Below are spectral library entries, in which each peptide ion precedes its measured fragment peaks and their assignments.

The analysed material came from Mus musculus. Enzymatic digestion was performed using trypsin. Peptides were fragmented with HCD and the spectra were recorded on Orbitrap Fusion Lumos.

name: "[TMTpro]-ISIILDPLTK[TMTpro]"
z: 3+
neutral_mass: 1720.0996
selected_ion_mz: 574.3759
peaks:
  110.071: 55
  120.081: 54
  149.121: 43
  149.130: 99
  149.140: 138
  149.150: 260
  149.160: 128
  149.169: 79
  149.187: 46
  155.082: 203
  175.119: 58
  178.261: 261
  183.149: 288  # internal PL-CO
  210.026: 53
  211.144: 170  # internal PL
  213.087: 70  # internal DP
  226.119: 201
  229.119: 49  # internal LD
  230.171: 187
  305.215: 246  # whole tag
  311.209: 46
  312.192: 65  # internal PLT
  323.225: 295
  326.171: 52  # internal LDP
  342.204: 59  # internal ILD
  366.252: 59
  372.751: 156  # y4-H2O^2+
  381.758: 153  # y4^2+
  388.288: 112
  390.304: 61  # a1
  404.283: 70
  418.299: 284  # b1
  420.242: 90
  451.321: 457  # y1
  461.304: 131
  475.322: 86
  487.321: 100  # b2-H2O
  505.332: 314  # b2
  508.341: 48
  517.370: 43
  533.339: 45
  534.356: 44  # y2-H2O
  546.395: 118
  551.367: 45
  552.369: 999  # y2
  589.878: 59
  590.422: 94  # a3
  600.404: 156  # b3-H2O
  618.358: 53
  618.416: 937  # b3
  652.727: 73
  653.062: 108
  665.454: 297  # y3
  690.753: 60
  731.500: 645  # b4
  733.108: 61
  744.495: 62  # y4-H2O
  762.507: 415  # y4
  844.584: 166  # b5
  857.566: 56
  877.531: 66  # y5
  956.062: 68
  959.610: 506  # b6
  1020.609: 61
Estimated confidence: confident, 99%

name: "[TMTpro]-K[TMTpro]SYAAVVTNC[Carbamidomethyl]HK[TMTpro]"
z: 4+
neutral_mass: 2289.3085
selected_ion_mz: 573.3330
peaks:
  110.071: 410  # Imm-H
  136.076: 96  # Imm-Y
  159.092: 439
  175.119: 183
  178.260: 413
  216.098: 118
  226.082: 129
  227.066: 220
  230.171: 382
  232.177: 126
  244.093: 828
  272.173: 96
  294.693: 236  # y2^2+
  305.215: 548  # whole tag
  323.225: 983
  365.228: 295
  374.710: 131  # y3^2+
  381.213: 201
  388.289: 646
  396.257: 99
  409.724: 147
  426.214: 357
  426.707: 435
  451.321: 873  # y1
  461.306: 98
  482.255: 110  # y5^2+
  494.309: 126  # b3^2+
  516.349: 136
  529.829: 292  # b4^2+
  553.025: 153
  565.348: 967  # b5^2+
  569.084: 132  # precursor-NH3^4+
  588.380: 402  # y2
  600.884: 100
  604.366: 126
  614.384: 635
  614.882: 999  # b6^2+
  664.417: 342  # b7^2+
  677.644: 108
  677.901: 99
  705.059: 104
  705.388: 150
  710.734: 276
  712.737: 110
  714.941: 124  # b8^2+
  715.434: 447
  716.436: 577
  720.372: 136
  727.449: 210
  748.410: 121  # y3
  771.964: 128  # b9^2+
  862.454: 101  # y4
  901.510: 119
  902.517: 442
  963.500: 167  # y5
  985.521: 127
  986.534: 227
  988.348: 201
  988.541: 126
  989.362: 279
  989.552: 151
  990.380: 162
  990.557: 190
  991.561: 265
Estimated confidence: confident, 99%